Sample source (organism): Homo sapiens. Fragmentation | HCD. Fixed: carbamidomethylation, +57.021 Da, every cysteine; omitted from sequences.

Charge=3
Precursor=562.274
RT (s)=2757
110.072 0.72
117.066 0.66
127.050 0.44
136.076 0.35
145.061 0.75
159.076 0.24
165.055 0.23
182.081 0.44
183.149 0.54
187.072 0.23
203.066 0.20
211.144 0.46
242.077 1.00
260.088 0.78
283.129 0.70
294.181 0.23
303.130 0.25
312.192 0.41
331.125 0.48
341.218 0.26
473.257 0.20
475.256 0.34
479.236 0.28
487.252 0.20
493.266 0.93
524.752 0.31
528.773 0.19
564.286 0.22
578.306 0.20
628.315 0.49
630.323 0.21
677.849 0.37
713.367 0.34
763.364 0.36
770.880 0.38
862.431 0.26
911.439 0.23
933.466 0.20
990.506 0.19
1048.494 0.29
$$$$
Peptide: GSDAVGAHNVFHPLTY
Posterior probability: 0.99
Explained intensity: 79%
Bonds covered: 10 of 15
From protein: Protein FAN (NSMAF, Q92636)
Observed mass: 1683.800 Da
Order not shown by the fragments: G1-S2, G6-A7, N9-F11, P13-L14
Matched peaks: {"182.081": "y1", "283.129": "y2", "493.266": "y4", "630.323": "y5", "990.506": "y8", "564.286": "y9(2+)", "628.315": "y11(2+)", "677.849": "y12(2+)", "713.367": "y13(2+)", "770.880": "y14(2+)", "145.061": "b2", "260.088": "b3", "331.125": "b4", "475.256": "y4-18", "127.050": "b2-18", "242.077": "b3-18", "117.066": "a2", "303.130": "a4", "159.076": "int(DA-28)", "183.149": "int(PL-28)", "187.072": "int(DA)", "203.066": "int(SD)", "211.144": "int(PL)", "294.181": "int(PLT-18)", "312.192": "int(PLT)", "110.072": "imm. H", "136.076": "imm. Y"}